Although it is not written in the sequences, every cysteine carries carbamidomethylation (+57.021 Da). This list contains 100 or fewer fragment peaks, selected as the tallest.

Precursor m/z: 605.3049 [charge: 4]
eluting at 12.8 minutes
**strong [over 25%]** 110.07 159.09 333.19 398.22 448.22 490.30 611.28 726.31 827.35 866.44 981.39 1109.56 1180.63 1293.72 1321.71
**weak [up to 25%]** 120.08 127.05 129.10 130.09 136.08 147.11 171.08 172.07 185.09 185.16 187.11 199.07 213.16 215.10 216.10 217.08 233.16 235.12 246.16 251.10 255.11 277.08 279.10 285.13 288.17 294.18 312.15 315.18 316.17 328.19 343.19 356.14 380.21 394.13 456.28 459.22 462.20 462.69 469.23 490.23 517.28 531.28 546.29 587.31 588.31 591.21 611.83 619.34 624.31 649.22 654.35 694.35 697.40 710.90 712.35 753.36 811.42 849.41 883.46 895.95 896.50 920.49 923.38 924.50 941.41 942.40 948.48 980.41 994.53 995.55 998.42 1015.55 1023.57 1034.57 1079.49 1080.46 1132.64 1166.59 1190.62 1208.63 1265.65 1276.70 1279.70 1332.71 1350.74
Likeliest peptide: LFHPEELKDVIVGNTDYDWK [99%]
Modified residues: none | Monoisotopic mass: 2417.1903 Da | Precursor mass error: +0.1 ppm | Matched intensity: 75% | Cleavages seen: 16 of 19 | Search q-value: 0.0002
Matched peaks: 110.07 imm(H) | 120.08 imm(F) | 129.10 y1-H2O | 130.09 y1-NH3 | 136.08 imm(Y) | 147.11 y1 | 159.09 imm(W) | 172.07 int. GN | 185.16 int. VI-CO | 187.11 int. DV-CO | 199.07 int. TD-H2O | 213.16 int. VI | 215.10 int. DV | 216.10 y3-NH3++ | 217.08 int. TD | 233.16 a2 | 235.12 int. HP | 251.10 int. DY-CO | 279.10 int. DY | 285.13 int. FH | 315.18 y2-H2O | 316.17 y2-NH3 | 328.19 int. DVI | 333.19 y2 | 343.19 int. KDV | 356.14 int. PEE | 380.21 b3-H2O | 394.13 int. DYD | 398.22 b3 | 448.22 y3 | 456.28 int. LKDV | 462.20 y7-H2O++ | 462.69 y7-NH3++ | 469.23 int. PEEL | 531.28 b14+++ | 611.28 y4 | 624.31 b5 | 710.90 b12++ | 712.35 int. PEELKD | 726.31 y5 | 753.36 b6 | 827.35 y6 | 866.44 b7 | 895.95 b16-NH3++ | 923.38 y7-H2O | 941.41 y7 | 980.41 y8-H2O | 981.39 y8-NH3 | 994.53 b8 | 998.42 y8 | 1079.49 y9-H2O | 1080.46 y9-NH3 | 1109.56 b9 | 1180.63 a10 | 1190.62 b10-H2O | 1208.63 b10 | 1293.72 a11 | 1321.71 b11

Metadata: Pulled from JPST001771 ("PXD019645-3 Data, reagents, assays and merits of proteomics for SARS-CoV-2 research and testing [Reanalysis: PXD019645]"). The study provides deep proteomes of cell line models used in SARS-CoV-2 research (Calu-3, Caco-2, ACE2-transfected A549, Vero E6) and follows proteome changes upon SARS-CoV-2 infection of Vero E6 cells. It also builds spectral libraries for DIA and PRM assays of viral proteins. Sample details: material: cells. Protease used: trypsin. Acquisition was done on Orbitrap Fusion Lumos.